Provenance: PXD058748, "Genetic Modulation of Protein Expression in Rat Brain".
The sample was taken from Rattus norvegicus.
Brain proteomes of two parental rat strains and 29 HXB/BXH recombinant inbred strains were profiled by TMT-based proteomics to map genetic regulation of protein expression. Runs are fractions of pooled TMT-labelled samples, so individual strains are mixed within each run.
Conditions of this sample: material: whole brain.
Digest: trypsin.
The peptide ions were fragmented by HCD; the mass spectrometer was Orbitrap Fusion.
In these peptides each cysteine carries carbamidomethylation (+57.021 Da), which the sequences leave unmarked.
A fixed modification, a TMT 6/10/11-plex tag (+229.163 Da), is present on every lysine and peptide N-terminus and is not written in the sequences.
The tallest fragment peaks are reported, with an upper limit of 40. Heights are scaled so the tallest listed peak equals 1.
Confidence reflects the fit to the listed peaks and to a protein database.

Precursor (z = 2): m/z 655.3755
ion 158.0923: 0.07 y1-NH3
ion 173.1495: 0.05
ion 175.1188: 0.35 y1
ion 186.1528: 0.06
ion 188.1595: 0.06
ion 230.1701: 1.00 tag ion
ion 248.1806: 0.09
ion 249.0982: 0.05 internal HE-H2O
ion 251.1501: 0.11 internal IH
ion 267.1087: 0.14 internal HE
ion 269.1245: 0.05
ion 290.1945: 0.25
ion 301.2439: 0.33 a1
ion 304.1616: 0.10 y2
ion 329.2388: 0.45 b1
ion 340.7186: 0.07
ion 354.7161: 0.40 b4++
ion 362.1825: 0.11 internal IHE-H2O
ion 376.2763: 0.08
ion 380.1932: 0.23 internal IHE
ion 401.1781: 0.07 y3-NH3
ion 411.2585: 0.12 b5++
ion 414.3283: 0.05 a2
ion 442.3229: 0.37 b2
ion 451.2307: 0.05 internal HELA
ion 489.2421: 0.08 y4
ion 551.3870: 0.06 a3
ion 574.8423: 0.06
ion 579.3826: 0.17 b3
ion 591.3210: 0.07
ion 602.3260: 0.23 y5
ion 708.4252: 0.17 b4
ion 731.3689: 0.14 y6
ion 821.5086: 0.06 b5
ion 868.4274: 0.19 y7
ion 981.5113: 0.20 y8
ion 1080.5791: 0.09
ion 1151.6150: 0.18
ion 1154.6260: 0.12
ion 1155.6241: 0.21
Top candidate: VIHELANER (firm, 99%)
Theoretical neutral mass: 1308.7353 Da
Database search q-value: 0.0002
Observed mass: 1308.736 Da